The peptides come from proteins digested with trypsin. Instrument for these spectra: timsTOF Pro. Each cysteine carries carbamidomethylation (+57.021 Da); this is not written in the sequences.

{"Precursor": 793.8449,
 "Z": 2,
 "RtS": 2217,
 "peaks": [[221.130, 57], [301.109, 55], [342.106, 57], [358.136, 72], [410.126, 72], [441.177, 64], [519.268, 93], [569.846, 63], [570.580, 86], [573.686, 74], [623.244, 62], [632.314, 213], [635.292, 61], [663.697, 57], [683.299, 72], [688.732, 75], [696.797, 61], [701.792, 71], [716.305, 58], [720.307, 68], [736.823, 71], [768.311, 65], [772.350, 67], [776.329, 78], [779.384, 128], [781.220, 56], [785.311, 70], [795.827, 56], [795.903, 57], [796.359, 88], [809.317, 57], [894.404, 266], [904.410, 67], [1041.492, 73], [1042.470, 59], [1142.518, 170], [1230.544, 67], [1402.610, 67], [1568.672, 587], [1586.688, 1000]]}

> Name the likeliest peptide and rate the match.
NADGSTFDFNGNTAR, 0.99

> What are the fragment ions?
632.314 is y6, 779.384 is y7, 894.404 is y8, 1041.492 is y9, 1142.518 is y10, 736.823 is y14^2+, 301.109 is b3, 358.136 is b4, 1586.688 is precursor

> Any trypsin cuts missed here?
No missed cleavages.

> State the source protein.
TonB-dependent receptor (BKM63_07250, A0A1J7BVF0), residues 758 to 772 (shared; other genes: 1).

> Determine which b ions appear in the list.
b3 and b4.